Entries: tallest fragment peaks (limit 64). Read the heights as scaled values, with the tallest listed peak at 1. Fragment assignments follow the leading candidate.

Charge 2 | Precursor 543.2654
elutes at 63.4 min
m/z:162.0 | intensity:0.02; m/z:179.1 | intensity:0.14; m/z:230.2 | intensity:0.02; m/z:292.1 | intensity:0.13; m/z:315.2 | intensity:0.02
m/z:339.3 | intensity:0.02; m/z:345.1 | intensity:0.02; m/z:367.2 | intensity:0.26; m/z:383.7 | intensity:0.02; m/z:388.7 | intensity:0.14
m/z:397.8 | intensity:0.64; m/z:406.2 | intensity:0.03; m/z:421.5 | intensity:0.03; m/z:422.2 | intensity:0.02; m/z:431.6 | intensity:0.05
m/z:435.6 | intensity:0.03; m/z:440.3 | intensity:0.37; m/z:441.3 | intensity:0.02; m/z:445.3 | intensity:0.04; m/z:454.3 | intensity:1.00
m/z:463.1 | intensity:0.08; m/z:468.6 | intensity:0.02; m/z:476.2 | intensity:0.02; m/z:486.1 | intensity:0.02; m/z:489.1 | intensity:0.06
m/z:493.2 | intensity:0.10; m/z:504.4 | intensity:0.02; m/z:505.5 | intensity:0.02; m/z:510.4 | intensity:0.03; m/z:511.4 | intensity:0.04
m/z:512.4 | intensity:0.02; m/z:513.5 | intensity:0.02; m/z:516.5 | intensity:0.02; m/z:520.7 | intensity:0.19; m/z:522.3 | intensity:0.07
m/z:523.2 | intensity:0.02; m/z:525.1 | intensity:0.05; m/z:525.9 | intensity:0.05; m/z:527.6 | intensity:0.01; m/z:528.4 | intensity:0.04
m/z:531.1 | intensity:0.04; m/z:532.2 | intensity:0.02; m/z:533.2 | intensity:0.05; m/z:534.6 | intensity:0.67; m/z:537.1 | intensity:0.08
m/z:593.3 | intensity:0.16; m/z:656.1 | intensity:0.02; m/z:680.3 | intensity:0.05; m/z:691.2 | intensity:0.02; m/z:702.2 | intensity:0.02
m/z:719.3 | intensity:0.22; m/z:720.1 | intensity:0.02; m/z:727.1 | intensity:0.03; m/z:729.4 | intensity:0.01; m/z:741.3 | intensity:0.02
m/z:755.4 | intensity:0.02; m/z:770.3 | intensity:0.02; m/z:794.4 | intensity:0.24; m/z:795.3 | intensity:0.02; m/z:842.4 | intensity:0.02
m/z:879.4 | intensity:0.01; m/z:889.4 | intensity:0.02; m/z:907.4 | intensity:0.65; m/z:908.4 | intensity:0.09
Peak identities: 454.3 b6^2, 534.6 parent-H2O^2, 907.4 b6, 397.8 b5^2, 367.2 b1, 794.4 b5, 719.3 y6, 593.3 b3, 179.1 y1, 388.7 b5-H2O^2, 292.1 y2, 493.2 y4, 908.4 b6+i, 680.3 b4, 406.2 y3, 720.1 y6+i, 795.3 b5+i
Candidate sequences:
1) (+229.16)-HPESNLC(+57.02), 98%
Chemical formula: C42[13C]4H73N12[15N]O15S
Calculated mass: 1084.5174 Da
Precursor error: -1.1 ppm
Explained intensity: 71%
Bond coverage: 5 of 6
Observed mass: 1084.516 Da
Specificity: one end was not made by the enzyme
Order taken from the database: P2-E3

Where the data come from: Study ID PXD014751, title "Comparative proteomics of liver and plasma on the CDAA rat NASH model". Organism(s): Rattus norvegicus. Sample details: strain: Han Wistar (RjHan:WI); time: 12 weeks on diet; diet: CDAA and CSAA animals mixed in one TMT plex. Proteolysis was carried out with trypsin. Tandem mass spectra were obtained on Orbitrap Fusion Lumos by means of CID fragmentation. Expect fragment mass errors of up to 0.5 m/z.